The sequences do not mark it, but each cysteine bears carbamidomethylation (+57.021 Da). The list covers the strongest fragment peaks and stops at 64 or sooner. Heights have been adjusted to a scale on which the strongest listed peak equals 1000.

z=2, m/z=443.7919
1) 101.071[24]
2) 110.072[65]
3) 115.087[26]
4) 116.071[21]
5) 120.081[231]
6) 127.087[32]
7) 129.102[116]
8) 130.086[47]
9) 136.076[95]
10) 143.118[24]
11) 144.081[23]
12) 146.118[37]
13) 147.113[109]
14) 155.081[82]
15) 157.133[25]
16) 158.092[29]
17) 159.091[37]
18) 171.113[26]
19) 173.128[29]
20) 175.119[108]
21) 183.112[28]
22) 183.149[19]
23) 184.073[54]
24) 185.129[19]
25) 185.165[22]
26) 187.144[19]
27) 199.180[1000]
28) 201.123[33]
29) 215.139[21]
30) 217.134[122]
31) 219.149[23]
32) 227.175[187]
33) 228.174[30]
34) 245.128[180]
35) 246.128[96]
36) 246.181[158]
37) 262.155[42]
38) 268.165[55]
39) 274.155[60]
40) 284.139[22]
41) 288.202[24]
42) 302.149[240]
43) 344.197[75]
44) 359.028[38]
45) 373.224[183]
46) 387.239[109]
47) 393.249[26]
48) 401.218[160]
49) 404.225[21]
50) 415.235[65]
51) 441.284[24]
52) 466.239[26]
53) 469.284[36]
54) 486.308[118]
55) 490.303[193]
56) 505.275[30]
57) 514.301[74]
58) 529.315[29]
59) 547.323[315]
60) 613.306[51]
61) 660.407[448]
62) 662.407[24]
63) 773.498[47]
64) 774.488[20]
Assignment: LIIGPFVK
Chance of being right: 99%
Precursor mass error: +0.5 ppm
Explained intensity: 68%
Cleavages seen: 7 of 7
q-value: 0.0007
Precursor neutral mass: 885.569 Da
Explained peaks: {"imm(F)": 120.081, "GP-CO internal": 127.087, "y1-H2O": 129.102, "y1-NH3": 130.086, "IG-CO internal": 143.118, "y1": 147.113, "GP internal": 155.081, "IG internal": 171.113, "a2": 199.180, "PF-CO internal": 217.134, "b2": 227.175, "PF internal": 245.128, "y2": 246.181, "IGP internal": 268.165, "GPF internal": 302.149, "PFV internal": 344.197, "y3": 393.249, "GPFV internal": 401.218, "IGPF internal": 415.235, "y4": 490.303, "y5": 547.323, "y6": 660.407, "y7": 773.498}

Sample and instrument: The sample is from Neurospora crassa. Sample details: strain: FGSC 2489; genotype: wild type; medium: Vogel's salts, pre-grown on 2% sucrose; treatment: glucomannodextrins; dose: 2 mM; time: 2 minute. For digestion, trypsin was used. Run on Q Exactive.